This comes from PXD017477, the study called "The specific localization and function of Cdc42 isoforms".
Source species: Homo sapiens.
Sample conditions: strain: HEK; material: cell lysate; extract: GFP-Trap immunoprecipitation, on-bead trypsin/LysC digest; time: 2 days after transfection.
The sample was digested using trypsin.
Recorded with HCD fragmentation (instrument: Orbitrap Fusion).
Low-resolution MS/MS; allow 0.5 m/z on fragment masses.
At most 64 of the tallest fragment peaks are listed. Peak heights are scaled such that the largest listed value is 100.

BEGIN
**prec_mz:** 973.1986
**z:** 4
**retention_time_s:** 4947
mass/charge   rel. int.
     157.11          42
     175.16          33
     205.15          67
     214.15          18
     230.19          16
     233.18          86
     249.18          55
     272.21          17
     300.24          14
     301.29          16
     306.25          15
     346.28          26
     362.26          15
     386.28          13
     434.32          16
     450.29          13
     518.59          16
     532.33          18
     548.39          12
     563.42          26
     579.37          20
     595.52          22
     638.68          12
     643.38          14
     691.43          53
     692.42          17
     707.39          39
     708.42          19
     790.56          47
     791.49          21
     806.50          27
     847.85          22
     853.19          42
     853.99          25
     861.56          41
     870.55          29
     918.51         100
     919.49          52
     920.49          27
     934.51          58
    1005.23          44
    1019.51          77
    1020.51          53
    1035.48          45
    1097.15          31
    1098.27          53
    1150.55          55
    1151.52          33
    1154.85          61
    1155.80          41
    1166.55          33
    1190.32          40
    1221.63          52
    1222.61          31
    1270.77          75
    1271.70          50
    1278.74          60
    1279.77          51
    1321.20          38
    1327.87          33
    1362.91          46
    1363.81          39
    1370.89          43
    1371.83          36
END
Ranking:
- TMIGEPM(ox)NFVHLTHIGSGEMGAGDGLAMTGAVQEQMR [0.35]
- TM(ox)IGEPMNFVHLTHIGSGEMGAGDGLAMTGAVQEQMR [0.30]
- TMIGEPMNFVHLTHIGSGEM(ox)GAGDGLAMTGAVQEQMR [0.20]
From protein: CDC42 small effector protein 1 (CDC42SE1, Q9NRR8); Protein positions: 28-64; Species: Homo sapiens; Precursor neutral mass: 3888.765 Da
Assigned peaks for the first candidate: 157.11 y1-H2O; 175.16 y1; 205.15 a2; 233.18 b2; 306.25 y2; 346.28 b3; 386.28 b4-NH3; 434.32 y3; 532.33 b5; 563.42 y4; 691.43 y5; 692.42 y5 M+1; 790.56 y6; 791.49 y6 M+1; 861.56 y7; 918.51 y8; 919.49 y8 M+1; 1005.23 y20++; 1019.51 y9; 1020.51 y9 M+1; 1150.55 y10; 1151.52 y10 M+1; 1221.63 y11; 1222.61 y11 M+1; 1278.74 b25++; 1370.89 b27++